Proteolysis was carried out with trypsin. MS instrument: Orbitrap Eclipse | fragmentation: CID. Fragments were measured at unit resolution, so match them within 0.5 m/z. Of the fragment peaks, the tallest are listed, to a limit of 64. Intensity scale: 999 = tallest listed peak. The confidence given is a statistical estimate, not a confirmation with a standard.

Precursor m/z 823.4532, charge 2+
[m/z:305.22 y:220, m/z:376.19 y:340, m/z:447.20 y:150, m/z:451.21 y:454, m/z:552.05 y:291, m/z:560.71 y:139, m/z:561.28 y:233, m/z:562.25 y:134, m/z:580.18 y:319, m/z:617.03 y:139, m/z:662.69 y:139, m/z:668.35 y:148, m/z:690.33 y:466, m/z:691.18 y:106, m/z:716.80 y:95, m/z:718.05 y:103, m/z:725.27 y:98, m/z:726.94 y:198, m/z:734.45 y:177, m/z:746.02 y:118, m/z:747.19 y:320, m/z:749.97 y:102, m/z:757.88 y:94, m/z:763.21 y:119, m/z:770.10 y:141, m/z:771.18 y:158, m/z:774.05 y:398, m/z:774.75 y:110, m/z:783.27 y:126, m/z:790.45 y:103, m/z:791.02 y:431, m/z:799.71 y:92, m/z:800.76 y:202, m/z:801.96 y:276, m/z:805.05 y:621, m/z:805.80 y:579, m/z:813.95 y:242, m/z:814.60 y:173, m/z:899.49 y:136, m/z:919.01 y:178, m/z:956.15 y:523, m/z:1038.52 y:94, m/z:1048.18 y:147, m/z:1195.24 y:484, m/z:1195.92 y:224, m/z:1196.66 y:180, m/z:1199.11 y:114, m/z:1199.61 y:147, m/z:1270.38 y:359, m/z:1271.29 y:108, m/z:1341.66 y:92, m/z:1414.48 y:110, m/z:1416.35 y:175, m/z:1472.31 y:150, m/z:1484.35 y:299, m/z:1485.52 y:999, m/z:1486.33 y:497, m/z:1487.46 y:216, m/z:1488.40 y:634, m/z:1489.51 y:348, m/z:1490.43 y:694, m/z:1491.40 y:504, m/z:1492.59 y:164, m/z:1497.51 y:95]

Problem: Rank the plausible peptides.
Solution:
* (tmtpro)-AANEGATFEK(tmtpro) (99%)

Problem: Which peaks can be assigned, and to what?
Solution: 451.21 y1 +K(tmtpro), 580.18 y2 +E, 899.49 y5 +ATF, 956.15 y6 +G, 1199.61 y8 +NE, 1270.38 y9 +A, 376.19 b1 +(tmtpro)-A, 447.20 b2 +A, 561.28 b3 +N, 690.33 b4 +E, 747.19 b5 +G, 1195.24 b9, 814.60 parent-18^2, 691.18 b4 13C, 1271.29 y9 13C

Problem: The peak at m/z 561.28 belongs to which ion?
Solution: m/z 561.28: b3, the first 3 residues (AAN), charge 1+.

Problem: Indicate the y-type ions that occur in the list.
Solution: y1, y2, y5, y6, y8 and y9.

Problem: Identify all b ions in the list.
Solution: b1, b2, b3, b4, b5 and b9.

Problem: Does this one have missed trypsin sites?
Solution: Missed cleavages: none.